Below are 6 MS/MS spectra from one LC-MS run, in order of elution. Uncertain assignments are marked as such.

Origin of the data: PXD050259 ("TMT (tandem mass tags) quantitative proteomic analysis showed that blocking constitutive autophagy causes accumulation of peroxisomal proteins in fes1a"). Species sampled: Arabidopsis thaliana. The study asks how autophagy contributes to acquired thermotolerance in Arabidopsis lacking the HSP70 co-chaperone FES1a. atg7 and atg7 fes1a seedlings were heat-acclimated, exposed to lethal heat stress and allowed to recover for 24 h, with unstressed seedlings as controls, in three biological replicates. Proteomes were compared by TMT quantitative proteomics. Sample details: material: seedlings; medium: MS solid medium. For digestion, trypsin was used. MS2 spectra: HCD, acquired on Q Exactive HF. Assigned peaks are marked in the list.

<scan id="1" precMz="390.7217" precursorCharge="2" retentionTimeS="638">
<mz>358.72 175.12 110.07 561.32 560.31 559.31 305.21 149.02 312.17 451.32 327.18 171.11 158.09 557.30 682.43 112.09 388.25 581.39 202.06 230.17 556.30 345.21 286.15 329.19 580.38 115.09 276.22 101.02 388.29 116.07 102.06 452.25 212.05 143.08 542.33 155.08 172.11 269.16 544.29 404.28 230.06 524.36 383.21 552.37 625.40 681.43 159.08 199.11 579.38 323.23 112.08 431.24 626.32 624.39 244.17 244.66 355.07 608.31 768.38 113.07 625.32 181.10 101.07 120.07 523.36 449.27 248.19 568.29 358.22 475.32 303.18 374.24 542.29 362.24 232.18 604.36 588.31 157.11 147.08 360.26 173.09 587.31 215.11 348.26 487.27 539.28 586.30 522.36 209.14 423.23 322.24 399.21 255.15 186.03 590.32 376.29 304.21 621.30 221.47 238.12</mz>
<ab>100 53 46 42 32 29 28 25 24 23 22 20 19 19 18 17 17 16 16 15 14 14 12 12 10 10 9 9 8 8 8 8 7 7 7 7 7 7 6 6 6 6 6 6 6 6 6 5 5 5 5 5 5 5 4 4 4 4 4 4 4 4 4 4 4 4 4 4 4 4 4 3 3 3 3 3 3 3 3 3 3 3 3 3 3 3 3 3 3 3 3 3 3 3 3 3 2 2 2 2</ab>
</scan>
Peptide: none found
Measured neutral mass: 779.429 Da

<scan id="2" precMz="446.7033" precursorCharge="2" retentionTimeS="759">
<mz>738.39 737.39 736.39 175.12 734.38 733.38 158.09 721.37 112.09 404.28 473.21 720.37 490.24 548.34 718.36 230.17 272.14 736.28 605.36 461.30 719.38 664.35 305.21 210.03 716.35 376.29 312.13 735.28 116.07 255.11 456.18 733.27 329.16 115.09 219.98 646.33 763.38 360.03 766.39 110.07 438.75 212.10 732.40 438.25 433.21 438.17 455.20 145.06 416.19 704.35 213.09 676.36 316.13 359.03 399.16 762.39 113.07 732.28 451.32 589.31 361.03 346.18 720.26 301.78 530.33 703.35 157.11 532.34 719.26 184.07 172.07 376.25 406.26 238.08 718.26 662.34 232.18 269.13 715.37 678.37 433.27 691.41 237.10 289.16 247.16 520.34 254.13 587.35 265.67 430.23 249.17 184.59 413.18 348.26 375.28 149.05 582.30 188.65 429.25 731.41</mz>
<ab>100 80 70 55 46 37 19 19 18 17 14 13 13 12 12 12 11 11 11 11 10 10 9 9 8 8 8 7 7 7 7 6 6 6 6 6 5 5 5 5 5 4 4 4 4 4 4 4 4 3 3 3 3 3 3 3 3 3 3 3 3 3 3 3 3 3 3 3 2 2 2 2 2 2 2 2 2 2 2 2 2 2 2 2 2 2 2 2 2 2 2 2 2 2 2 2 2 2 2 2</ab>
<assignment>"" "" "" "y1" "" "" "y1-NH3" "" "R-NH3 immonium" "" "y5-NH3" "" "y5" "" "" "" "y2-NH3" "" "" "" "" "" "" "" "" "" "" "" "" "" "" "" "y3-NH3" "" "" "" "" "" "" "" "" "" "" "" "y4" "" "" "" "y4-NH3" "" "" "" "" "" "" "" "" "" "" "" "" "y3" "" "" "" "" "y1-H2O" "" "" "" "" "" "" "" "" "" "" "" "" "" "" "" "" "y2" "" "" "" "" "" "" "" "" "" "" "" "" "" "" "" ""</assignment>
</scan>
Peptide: [Acetyl]-M[Oxidation]GRGSGNR (probable, 90%)
Error: -6.8 ppm
Measured neutral mass: 891.392 Da

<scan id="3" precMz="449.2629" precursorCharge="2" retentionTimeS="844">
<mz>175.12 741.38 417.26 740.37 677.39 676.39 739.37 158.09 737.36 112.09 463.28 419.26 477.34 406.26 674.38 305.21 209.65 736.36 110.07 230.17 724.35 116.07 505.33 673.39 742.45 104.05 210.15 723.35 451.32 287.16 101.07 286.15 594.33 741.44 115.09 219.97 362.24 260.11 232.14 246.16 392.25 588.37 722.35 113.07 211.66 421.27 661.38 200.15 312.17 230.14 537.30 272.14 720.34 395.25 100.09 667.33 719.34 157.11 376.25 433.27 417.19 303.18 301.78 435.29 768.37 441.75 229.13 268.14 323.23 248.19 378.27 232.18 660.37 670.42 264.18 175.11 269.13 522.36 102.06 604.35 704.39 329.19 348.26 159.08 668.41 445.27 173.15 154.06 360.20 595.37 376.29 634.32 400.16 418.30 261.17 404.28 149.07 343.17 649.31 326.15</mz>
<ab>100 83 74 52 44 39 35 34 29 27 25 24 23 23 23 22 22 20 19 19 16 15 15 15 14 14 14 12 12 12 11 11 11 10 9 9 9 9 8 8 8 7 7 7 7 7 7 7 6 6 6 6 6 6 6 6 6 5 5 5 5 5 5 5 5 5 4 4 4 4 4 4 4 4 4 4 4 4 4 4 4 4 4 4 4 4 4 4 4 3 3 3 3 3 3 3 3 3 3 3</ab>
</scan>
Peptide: no confident match
Measured neutral mass: 896.511 Da

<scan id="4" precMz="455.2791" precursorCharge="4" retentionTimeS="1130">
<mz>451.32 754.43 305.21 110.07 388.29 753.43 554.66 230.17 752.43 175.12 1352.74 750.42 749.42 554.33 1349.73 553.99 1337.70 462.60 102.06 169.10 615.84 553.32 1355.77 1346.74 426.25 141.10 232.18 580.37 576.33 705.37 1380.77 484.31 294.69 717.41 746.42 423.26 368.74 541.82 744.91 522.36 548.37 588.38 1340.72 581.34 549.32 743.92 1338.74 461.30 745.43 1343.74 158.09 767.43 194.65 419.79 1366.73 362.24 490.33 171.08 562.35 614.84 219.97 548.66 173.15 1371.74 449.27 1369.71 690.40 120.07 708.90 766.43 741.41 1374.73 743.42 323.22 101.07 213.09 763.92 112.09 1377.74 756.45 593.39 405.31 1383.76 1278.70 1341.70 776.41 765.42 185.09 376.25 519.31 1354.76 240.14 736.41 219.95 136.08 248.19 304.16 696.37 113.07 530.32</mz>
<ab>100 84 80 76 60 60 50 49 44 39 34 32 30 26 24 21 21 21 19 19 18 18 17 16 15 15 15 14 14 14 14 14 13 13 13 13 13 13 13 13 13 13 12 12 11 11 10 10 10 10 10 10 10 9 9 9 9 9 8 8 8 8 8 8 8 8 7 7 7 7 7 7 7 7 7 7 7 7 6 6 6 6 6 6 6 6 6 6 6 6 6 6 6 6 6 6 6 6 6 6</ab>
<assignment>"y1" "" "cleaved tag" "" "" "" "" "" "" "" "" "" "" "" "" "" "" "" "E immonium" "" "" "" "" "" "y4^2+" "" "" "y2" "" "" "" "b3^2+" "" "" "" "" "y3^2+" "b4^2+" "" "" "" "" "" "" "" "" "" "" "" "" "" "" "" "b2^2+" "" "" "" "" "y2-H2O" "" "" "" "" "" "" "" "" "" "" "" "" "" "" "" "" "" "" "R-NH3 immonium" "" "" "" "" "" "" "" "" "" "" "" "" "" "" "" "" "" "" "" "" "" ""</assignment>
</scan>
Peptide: [TMTpro]-TK[TMTpro]EDREK[TMTpro] (probable, 85%)
Error: +2.4 ppm
Measured neutral mass: 1817.087 Da

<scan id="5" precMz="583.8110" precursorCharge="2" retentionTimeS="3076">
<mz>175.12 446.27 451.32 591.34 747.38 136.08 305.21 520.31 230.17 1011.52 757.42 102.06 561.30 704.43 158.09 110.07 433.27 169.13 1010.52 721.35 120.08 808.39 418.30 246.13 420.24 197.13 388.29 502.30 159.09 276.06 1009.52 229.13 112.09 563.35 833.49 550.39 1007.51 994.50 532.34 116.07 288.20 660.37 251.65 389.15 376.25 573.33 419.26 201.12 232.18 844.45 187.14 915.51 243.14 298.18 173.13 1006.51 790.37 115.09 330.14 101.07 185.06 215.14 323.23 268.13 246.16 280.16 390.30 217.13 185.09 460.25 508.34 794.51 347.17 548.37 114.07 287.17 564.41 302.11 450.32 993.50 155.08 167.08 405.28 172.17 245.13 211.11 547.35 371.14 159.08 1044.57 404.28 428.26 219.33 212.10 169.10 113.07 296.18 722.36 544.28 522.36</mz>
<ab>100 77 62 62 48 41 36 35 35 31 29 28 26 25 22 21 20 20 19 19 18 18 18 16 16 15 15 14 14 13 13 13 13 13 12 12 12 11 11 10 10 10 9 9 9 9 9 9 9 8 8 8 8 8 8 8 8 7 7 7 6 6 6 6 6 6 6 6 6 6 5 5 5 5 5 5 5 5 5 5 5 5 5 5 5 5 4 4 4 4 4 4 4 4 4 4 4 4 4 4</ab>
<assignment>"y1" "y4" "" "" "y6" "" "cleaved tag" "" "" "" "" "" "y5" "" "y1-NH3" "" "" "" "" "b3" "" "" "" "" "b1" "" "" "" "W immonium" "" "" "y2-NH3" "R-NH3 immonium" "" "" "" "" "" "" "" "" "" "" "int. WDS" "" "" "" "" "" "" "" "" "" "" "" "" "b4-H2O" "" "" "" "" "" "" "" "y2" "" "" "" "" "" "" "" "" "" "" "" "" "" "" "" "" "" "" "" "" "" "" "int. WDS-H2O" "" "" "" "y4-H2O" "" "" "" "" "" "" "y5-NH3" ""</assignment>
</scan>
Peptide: [TMTpro]-DWDSIAR (probable, 90%)
Error: +1.9 ppm
Measured neutral mass: 1165.607 Da

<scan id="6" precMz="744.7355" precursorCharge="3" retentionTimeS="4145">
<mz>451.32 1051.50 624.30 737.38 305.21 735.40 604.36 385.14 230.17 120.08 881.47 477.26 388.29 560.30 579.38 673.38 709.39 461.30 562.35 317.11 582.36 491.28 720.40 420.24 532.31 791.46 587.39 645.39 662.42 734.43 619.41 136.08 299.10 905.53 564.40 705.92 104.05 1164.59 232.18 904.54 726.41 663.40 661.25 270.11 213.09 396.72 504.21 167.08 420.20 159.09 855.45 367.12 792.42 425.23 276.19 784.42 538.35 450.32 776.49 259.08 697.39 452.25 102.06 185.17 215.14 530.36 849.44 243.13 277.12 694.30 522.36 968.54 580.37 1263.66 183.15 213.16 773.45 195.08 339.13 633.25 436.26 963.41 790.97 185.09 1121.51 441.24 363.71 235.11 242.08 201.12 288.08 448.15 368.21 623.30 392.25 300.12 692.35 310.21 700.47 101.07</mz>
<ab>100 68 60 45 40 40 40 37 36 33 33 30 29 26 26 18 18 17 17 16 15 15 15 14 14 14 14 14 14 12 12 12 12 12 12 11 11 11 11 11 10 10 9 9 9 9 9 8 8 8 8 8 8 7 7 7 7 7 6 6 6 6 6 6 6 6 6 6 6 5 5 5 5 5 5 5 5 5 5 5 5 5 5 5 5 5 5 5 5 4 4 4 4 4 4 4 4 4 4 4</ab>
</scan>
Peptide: no confident match
Measured neutral mass: 2231.185 Da